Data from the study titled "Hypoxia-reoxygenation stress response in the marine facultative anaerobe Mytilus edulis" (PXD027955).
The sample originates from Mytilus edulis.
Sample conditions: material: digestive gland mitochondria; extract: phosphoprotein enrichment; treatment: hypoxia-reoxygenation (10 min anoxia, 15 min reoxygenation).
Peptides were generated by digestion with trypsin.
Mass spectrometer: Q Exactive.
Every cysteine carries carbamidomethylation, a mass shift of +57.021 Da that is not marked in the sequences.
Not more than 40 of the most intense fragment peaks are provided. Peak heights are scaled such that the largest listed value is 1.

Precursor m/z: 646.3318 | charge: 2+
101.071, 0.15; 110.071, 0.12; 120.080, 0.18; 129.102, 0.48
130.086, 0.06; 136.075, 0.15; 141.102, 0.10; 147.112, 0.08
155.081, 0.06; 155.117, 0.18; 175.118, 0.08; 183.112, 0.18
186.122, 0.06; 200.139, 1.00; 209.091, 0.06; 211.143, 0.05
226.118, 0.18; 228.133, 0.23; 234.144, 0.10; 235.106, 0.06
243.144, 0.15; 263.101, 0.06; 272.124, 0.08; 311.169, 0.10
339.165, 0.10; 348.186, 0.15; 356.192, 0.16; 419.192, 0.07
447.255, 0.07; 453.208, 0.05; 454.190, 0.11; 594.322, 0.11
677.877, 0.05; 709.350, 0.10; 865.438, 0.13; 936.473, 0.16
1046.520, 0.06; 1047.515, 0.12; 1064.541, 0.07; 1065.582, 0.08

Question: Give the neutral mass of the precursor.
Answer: 1290.649 Da, which is the difference m/z − 1.00728 multiplied by 2.

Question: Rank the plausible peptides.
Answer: NIQAGVDFVNKS [confident, 99%]

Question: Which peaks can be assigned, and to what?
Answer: 101.071 -> Q immonium, 120.080 -> F immonium, 200.139 -> a2+, 228.133 -> b2+, 234.144 -> y2+, 235.106 -> internal DF-CO, 243.144 -> internal NK, 263.101 -> internal DF, 272.124 -> internal GVD, 339.165 -> b3-NH3+, 348.186 -> y3+, 356.192 -> b3+, 419.192 -> internal GVDF, 447.255 -> y4+, 594.322 -> y5+, 709.350 -> y6+, 865.438 -> y8+, 936.473 -> y9+, 1046.520 -> y10-H2O+, 1047.515 -> y10-NH3+, 1064.541 -> y10+

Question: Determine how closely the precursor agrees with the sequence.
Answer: The calculated m/z equals 646.3357; accordingly, the error equals -6.0 ppm.

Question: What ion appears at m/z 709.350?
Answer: The annotation at m/z 709.350 is y6+, which stands for the last 6 residues (DFVNKS), charge 1+.

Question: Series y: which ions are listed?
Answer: y2, y3, y4, y5, y6, y8, y9 and y10.

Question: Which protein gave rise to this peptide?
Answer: Malate dehydrogenase (MEDL_62809, A0A8S3V8F3), residues 312 to 323.